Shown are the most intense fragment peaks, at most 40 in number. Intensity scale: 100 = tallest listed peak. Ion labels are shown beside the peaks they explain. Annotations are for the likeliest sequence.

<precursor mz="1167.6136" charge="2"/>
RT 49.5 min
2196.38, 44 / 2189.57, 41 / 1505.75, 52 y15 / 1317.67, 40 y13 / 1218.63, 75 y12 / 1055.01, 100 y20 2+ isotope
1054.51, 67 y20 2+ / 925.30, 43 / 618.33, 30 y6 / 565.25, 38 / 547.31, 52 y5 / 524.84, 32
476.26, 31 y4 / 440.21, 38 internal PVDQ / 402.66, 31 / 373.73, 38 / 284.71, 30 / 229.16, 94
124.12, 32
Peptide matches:
1) ILPVDQYGMVSVEDVAAAITDK [strong, 90%]
Chemical formula: C103H168N24O35S
Monoisotopic mass: 2333.1825 Da
Precursor mass error: +12.9 ppm
Matched intensity: 54%
Bonds covered: 7 of 21
Specificity: one end was not made by the enzyme
Stretches of unproven order: P3-Y7, G8-M9, S11-A16, I19-K22

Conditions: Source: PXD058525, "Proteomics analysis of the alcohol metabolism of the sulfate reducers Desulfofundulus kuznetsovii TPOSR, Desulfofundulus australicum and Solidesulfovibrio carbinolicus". Experimental condition: organism: Desulfofundulus kuznetsovii; strain: TPOSR; material: cells; genotype: wild type; treatment: electron donor: butanol; dose: 5 mM; medium: sulfate basal medium with cobalt and vitamin B12; time: mid-exponential phase; setting: 55 °C. Peptides were produced with trypsin as the protease. Note that the data were acquired on Orbitrap Exploris 480 with HCD fragmentation.